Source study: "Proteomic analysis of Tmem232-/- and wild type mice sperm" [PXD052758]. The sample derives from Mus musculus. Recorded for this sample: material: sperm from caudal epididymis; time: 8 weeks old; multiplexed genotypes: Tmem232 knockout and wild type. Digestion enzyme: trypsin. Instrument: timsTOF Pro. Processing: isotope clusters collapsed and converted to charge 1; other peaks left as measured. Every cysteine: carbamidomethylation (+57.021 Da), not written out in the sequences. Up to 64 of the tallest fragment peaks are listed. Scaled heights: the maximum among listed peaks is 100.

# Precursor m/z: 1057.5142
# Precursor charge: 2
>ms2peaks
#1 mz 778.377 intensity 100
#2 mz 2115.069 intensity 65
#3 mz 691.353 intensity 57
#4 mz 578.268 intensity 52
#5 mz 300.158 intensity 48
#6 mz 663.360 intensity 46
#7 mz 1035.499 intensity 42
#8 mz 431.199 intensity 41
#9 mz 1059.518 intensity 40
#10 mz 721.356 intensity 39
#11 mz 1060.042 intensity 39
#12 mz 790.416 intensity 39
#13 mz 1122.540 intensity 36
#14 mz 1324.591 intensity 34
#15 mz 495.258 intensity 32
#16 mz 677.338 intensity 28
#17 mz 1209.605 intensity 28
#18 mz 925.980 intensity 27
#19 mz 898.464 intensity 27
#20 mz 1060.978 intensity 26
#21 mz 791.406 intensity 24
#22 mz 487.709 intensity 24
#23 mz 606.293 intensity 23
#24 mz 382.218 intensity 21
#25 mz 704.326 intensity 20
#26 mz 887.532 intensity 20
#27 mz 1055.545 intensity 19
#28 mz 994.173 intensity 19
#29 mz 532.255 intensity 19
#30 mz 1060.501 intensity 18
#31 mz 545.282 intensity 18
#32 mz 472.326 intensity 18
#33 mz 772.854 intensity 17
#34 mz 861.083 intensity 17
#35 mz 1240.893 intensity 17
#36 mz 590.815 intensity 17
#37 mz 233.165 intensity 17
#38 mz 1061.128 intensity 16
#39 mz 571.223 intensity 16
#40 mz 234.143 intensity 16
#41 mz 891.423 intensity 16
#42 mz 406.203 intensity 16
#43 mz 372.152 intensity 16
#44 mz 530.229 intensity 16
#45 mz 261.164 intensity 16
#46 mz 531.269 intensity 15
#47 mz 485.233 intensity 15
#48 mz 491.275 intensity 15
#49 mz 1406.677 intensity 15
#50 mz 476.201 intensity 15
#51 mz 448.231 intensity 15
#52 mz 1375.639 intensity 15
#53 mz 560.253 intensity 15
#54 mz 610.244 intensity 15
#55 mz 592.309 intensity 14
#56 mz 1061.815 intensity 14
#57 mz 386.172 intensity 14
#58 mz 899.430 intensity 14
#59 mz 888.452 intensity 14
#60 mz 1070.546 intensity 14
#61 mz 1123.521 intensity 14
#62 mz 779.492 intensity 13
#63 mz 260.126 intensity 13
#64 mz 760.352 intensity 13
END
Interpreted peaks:
mz,ion
234.143,y2 +SK
495.258,y4 +NF
721.356,y6 +PE
778.377,y7 +G
1035.499,y10 +GSI
1122.540,y11 +S
1324.591,y13 +DS
300.158,b3 +ADI
431.199,b4 +M
578.268,b5 +F
691.353,b6 +L
790.416,b7 +V
606.293,y5-H2O
704.326,y6-NH3
760.352,y7-H2O
899.430,y17-NH3(2+)
560.253,b5-H2O
1375.639,b14-H2O
663.360,a6
491.275,internal MFLV
Possible identities:
1. ADIMFLVDSSGSIGPENFSK, 0.99
PTMs: none
Molecular formula: C93H144N22O32S
Theoretical neutral mass: 2113.0038 Da
Precursor mass error: +4.8 ppm
Intensity explained: 44%
Cleavages seen: 11 of 19
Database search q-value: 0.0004
From protein: Collagen alpha-6(VI) chain (Col6a6, Q8C6K9)
Taxon: Mus musculus